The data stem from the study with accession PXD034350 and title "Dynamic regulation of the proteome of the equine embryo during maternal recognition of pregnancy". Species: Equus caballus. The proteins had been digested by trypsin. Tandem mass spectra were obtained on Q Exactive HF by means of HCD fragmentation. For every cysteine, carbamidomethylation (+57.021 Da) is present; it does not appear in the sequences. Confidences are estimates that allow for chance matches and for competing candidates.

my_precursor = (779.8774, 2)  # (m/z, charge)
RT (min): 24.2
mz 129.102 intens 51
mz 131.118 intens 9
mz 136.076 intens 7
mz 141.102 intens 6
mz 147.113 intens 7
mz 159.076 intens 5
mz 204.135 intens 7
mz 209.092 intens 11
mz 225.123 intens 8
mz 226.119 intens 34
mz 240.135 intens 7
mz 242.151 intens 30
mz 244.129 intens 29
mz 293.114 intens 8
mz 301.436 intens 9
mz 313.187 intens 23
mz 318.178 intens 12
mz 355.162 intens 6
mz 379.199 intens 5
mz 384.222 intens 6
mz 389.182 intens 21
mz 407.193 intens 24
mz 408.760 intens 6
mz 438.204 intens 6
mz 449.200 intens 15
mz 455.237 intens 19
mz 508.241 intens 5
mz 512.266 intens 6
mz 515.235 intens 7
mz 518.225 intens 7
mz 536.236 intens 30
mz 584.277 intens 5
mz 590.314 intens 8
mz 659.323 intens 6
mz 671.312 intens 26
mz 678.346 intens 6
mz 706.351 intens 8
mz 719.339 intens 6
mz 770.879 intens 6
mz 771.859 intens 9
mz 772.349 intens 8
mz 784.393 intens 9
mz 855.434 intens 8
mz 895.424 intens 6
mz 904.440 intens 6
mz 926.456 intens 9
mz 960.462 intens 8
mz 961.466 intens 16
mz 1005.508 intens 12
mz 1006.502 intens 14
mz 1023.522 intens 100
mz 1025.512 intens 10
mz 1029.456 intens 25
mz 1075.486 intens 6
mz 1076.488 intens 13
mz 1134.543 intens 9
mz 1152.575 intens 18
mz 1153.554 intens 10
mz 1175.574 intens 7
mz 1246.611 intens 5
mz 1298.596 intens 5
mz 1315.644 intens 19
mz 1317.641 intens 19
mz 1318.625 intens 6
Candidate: DKYEPAAISEHGNK [0.99]
Modified residues: none
Molecular formula: C67H103N19O24
Precursor mass error: -1.3 ppm
Intensity explained: 60%
Backbone bonds with an ion: 11 of 13
Protein match: Sodium/potassium-transporting ATPase subunit alpha-1 (ATP1A1, P18907)
Protein positions: 8-21
Protein's organism: Equus caballus
Neutral mass: 1557.740 Da
Order not shown by the fragments: D1-K2, P5-A6
Ions assigned: 147.113 [y(1)], 318.178 [y(3)], 455.237 [y(4)], 584.277 [y(5)], 671.312 [y(6)], 784.393 [y(7)], 855.434 [y(8)], 1023.522 [y(10)], 512.266 [y(10)++], 1152.575 [y(11)], 1315.644 [y(12)], 244.129 [b(2)], 407.193 [b(3)], 536.236 [b(4)], 1298.596 [b(12)], 129.102 [y(1)-H2O], 438.204 [y(4)-NH3], 1005.508 [y(10)-H2O], 1006.502 [y(10)-NH3], 1134.543 [y(11)-H2O], 226.119 [b(2)-H2O], 389.182 [b(3)-H2O], 518.225 [b(4)-H2O], 379.199 [a(3)], 508.241 [a(4)], 770.879 [precursor-H2O++], 240.135 [int. PAA], 293.114 [int. YE], 136.076 [Imm-Y]